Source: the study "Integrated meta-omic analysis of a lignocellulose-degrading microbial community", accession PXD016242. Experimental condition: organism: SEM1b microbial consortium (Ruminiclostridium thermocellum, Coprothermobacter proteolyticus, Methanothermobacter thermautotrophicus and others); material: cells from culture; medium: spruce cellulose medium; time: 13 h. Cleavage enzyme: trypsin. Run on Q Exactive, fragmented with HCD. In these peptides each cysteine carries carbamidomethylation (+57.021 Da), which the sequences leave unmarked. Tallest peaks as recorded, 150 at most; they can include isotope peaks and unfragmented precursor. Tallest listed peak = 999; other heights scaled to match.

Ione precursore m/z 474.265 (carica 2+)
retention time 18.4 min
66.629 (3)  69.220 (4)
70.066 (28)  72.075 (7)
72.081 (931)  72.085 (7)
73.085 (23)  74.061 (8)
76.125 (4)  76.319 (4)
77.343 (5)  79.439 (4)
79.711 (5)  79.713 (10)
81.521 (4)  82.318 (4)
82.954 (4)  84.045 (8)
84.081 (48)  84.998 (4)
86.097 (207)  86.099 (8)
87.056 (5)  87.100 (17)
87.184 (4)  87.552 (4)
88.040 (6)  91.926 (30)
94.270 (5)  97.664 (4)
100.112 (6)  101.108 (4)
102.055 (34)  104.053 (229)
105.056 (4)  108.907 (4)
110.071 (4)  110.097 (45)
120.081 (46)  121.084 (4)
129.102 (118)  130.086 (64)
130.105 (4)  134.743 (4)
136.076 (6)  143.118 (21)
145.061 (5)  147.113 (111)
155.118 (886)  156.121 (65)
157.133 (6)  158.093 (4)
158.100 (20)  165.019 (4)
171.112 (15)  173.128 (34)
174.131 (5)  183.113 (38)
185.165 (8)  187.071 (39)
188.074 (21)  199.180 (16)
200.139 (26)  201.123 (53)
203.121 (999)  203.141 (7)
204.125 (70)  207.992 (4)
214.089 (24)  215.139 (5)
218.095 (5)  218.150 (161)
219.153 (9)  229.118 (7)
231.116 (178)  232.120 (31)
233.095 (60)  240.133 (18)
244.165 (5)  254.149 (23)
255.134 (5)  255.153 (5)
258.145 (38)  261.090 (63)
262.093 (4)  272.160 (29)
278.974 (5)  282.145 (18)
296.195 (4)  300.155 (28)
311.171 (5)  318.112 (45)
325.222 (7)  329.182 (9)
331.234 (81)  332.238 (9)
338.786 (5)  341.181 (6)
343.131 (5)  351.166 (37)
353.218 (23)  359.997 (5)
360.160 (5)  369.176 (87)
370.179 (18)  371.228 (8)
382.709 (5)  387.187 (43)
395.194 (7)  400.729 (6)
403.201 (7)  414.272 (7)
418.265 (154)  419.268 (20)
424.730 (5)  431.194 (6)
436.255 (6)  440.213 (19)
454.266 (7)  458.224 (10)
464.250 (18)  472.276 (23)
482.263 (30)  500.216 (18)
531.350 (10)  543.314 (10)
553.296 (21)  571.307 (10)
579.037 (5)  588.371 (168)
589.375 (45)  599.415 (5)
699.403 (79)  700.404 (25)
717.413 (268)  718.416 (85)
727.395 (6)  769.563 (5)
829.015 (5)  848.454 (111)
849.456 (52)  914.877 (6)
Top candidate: VMEGISLAK (firm)
Modifications: none
Calculated mass: 946.5158 Da
Cleavages seen: 8 of 8
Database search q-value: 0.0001
Protein match: NADH-dependent butanol dehydrogenase a (Bdh i) (COPRO5265_1098, B5Y9G2)
Protein positions: 78-86
Protein's organism: Coprothermobacter proteolyticus
Measured neutral mass: 946.515 Da
Order not fixed by the main ion series: none
Assigned peaks: a2 = 203.121, imm V = 72.081, y7 = 717.413, imm M = 104.053, imm L/I = 86.097, b2 = 231.116, y6 = 588.371, y2 = 218.150, y4 = 418.265, y1-H2O = 129.102, y1 = 147.113, y8 = 848.454, y7 13C = 718.416, y3 = 331.234, y7-H2O = 699.403, a2 13C = 204.125, y1-NH3 = 130.086, internal-ME = 261.090, internal-ME-CO = 233.095, y2-NH3 = 201.123, y8 13C = 849.456, imm K-NH3 = 84.081, y6 13C = 589.375, internal-MEG = 318.112, internal-EGIS = 387.187, internal-EG = 187.071, internal-GIS = 258.145, imm E = 102.055, b2 13C = 232.120, internal-SLA = 272.160, internal-EGI = 300.155, y2-H2O = 200.139, y7-H2O 13C = 700.404, internal-SLA-H2O = 254.149, imm V 13C = 73.085, internal-GI-CO = 143.118, y4 13C = 419.268, internal-EGI-H2O = 282.145, internal-GIS-H2O = 240.133, imm L/I 13C = 87.100, internal-GI = 171.112, y5 = 531.350, y3 13C = 332.238, y2 13C = 219.153, imm E-H2O = 84.045, internal-GISL = 371.228, internal-MEGI = 431.194, internal-SLA-H2O 13C = 255.153, y8²⁺ = 424.730, b3 = 360.160, internal-ME 13C = 262.093, imm M 13C = 105.056, y1-H2O 13C = 130.105, imm K = 101.108